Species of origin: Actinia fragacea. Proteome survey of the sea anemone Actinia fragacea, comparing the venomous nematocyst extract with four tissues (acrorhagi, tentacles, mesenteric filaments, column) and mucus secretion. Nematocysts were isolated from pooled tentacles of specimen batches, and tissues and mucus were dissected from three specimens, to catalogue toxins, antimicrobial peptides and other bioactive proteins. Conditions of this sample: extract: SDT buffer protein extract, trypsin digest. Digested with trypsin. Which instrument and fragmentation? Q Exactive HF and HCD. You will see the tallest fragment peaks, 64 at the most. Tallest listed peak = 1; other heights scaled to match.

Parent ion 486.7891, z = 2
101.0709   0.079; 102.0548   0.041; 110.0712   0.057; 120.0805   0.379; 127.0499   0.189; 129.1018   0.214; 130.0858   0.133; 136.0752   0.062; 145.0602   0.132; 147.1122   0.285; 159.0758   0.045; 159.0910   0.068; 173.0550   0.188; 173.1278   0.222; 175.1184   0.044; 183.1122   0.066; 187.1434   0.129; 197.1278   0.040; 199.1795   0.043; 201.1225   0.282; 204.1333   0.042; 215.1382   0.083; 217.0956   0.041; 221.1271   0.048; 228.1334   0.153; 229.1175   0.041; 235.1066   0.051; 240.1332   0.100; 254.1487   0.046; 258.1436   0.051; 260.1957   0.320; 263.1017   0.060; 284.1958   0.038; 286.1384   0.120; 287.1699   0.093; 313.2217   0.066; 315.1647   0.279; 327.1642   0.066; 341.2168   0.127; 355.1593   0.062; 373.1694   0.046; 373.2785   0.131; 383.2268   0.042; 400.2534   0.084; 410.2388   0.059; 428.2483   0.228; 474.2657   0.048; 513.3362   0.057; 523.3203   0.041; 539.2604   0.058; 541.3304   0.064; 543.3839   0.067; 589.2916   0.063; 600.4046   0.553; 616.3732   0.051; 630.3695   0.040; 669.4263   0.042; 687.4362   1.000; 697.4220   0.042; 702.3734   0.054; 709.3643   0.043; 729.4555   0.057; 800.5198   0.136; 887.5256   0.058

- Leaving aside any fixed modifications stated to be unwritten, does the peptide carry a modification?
  No.

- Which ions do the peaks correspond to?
  y1 at 147.11, y2 at 260.20, y3 at 373.28, y5 at 543.38, y6 at 600.40, y7 at 687.44, y8 at 800.52, b2 at 173.06, b3 at 286.14, b4 at 373.17, y1-H2O at 129.10, y1-NH3 at 130.09, y7-H2O at 669.43, b4-H2O at 355.16, a2 at 145.06, a3 at 258.14, internal LS-CO at 173.13, internal LS-H2O at 183.11, internal LS at 201.12, internal GGL at 228.13, internal DL at 229.12, internal GLI at 284.20, internal LSGG at 315.16, internal GGLI at 341.22

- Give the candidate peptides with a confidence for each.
  GDLSGGLILK
Estimated confidence: secure, 99%
Could also be: nothing close

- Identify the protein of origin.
  heme oxygenase (biliverdin-producing) (LOC116298139, A0A6P8I4I4, Actinia tenebrosa), residues 365 to 374.

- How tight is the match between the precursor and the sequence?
  We calculate m/z 486.7898, so the error is -1.5 ppm.

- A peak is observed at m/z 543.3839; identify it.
  Peak at m/z 543.3839, assigned y5: the last 5 residues (GLILK), charge 1+.